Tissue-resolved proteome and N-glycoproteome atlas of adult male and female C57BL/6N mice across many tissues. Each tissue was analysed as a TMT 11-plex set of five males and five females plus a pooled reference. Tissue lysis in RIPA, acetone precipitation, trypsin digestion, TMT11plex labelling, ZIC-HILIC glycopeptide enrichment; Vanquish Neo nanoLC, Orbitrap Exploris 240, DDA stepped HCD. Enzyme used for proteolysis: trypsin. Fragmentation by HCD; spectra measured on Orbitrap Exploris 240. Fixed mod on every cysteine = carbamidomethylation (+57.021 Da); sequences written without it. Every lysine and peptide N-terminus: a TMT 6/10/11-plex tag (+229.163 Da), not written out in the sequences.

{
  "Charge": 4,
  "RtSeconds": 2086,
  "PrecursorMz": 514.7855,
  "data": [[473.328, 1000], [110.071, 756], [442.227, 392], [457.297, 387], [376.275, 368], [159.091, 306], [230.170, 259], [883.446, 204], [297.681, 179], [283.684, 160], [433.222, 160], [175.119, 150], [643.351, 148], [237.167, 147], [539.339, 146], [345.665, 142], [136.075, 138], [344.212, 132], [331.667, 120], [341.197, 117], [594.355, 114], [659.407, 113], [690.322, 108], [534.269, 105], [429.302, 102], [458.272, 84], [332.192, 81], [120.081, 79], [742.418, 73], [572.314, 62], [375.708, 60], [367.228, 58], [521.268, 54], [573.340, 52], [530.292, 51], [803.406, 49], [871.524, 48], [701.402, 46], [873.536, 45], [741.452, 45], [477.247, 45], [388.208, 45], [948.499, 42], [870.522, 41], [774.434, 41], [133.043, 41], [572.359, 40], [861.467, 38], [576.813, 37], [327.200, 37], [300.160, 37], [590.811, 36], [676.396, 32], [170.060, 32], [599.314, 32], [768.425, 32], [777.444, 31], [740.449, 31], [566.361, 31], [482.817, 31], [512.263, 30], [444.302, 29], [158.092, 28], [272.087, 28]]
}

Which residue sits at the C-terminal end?
Lysine, K.

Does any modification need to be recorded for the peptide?
Nope.

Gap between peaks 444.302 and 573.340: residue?
Difference 129.038, in line with glutamate (E) (residue mass 129.043).

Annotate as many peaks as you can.
  376.275 y_1 +K
  539.339 y_2 +Y
  676.396 y_3 +H
  777.444 y_4 +T
  444.302 b_2 +TL
  573.340 b_3 +E
  701.402 b_4 +Q
  477.247 b_6^2 +HD
  534.269 b_7^2 +N
  590.811 b_8^2 +I
  327.200 internal-NIV
  442.227 internal-DNIV
  110.071 immonium H
  136.075 immonium Y
  230.170 cleaved tag

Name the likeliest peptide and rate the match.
{"TLEQHDNIVTHYK": "confident, 99%"}

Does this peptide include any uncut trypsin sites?
Missed sites: 0.